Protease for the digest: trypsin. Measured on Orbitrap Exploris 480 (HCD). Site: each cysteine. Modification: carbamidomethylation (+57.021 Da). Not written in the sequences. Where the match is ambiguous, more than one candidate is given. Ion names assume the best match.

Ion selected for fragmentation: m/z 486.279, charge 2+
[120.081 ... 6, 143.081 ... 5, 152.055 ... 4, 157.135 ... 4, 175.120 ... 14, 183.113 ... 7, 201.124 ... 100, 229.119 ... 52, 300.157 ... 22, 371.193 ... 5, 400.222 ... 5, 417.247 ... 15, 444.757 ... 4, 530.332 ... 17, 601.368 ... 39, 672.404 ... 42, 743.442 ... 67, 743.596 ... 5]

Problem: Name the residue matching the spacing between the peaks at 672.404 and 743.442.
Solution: Gap of 71.038 observed, consistent with residue mass 71.037 for alanine (A).

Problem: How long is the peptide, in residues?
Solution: Its length is 9 residues.

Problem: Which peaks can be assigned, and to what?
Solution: y1 +R at 175.120, y3 +IE at 417.247, y4 +I at 530.332, y5 +A at 601.368, y6 +A at 672.404, y7 +A at 743.442, b2 +DL at 229.119, b3 +A at 300.157, b4 +A at 371.193, y3-NH3 at 400.222, a2 at 201.124, int AA at 143.081

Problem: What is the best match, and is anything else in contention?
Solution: DLAAAIIER
ID confidence: confident, 99%

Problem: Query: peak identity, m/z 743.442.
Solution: The ion y7 gives the peak at m/z 743.442; it corresponds to the last 7 residues (AAAIIER), charge 1+.